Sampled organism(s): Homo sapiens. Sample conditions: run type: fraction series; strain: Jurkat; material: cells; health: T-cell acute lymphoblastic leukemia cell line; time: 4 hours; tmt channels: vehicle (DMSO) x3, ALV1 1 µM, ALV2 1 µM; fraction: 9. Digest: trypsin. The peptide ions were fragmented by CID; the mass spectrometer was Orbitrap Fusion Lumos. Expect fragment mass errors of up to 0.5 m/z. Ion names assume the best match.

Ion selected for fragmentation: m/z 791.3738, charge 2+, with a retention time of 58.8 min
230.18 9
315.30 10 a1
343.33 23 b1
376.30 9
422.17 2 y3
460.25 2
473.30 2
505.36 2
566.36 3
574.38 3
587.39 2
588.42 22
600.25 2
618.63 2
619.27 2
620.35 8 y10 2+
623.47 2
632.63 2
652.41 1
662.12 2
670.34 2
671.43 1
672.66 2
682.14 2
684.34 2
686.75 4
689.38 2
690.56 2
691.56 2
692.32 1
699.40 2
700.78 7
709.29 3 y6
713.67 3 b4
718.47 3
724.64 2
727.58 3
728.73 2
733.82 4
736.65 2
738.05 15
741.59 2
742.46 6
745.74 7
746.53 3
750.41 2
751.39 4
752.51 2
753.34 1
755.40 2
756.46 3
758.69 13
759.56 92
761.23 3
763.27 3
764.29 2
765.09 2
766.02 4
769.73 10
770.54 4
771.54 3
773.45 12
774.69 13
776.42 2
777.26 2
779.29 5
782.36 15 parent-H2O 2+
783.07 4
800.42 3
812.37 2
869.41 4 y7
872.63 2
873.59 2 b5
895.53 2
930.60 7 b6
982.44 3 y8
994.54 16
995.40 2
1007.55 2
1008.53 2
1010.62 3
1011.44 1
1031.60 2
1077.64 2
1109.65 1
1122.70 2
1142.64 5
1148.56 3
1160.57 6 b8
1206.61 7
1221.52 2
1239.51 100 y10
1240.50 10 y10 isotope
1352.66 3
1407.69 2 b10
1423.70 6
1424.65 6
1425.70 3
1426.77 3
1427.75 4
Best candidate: [TMT6plex]-IPC[Carbamidomethyl]LC[Carbamidomethyl]GTESC[Carbamidomethyl]R
Match confidence: confident
Could also be: none
PTMs: a TMT 6/10/11-plex tag on the N-terminus, carbamidomethylation on C3, carbamidomethylation on C5 and carbamidomethylation on C10 | Molecular formula: C60[13C]4H109N18[15N]O21S3 | Mass error: +1.2 ppm | Bonds covered: 7 of 10 | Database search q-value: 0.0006 | Source protein: Histone-lysine N-methyltransferase SETD1A (SETD1A, O15047) | Species: Homo sapiens | Neutral mass: 1580.733 Da | Stretches of unproven order: P2-C3, T7-E8, S9-C10